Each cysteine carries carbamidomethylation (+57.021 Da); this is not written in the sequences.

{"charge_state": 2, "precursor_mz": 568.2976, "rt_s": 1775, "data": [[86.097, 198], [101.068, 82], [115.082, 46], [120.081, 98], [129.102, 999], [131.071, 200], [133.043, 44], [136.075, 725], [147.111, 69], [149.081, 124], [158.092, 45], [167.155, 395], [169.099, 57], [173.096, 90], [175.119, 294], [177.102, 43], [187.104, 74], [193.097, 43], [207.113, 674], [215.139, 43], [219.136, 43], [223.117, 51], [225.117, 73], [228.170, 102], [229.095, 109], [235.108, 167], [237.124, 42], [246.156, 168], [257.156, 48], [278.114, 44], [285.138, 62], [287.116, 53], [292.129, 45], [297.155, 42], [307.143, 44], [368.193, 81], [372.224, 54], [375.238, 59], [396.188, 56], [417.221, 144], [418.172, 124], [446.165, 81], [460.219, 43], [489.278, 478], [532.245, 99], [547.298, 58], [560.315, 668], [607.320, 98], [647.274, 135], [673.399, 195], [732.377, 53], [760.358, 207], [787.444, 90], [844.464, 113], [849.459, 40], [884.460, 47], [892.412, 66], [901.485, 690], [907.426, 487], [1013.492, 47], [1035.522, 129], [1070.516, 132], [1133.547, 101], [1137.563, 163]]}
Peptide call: AYGGNLAGSAVR (high)
Elemental formula: C48H78N16O16
Precursor error: +2.2 ppm
Backbone bonds with an ion: 7 of 11
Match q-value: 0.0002
Measured neutral mass: 1134.581 Da
Order not fixed by the main ion series: A1-Y2, G8-V11
Peaks accounted for:
- 136.075: imm. Y
- 901.485: y10
- 207.113: a2
- 560.315: y6
- 489.278: y5
- 175.119: y1
- 86.097: imm. L/I
- 673.399: y7
- 235.108: b2
- 844.464: y9
- 229.095: internal-GGN
- 787.444: y8
- 446.165: b5-NH3
- 884.460: y10-NH3
- 158.092: y1-NH3
- 292.129: b3
- 278.114: internal-YGG

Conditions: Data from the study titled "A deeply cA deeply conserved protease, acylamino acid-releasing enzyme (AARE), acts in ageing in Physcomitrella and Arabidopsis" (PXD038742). Experimental condition: organism: Physcomitrella patens. The enzyme used for digestion was trypsin. Mass spectrometer used: Q Exactive.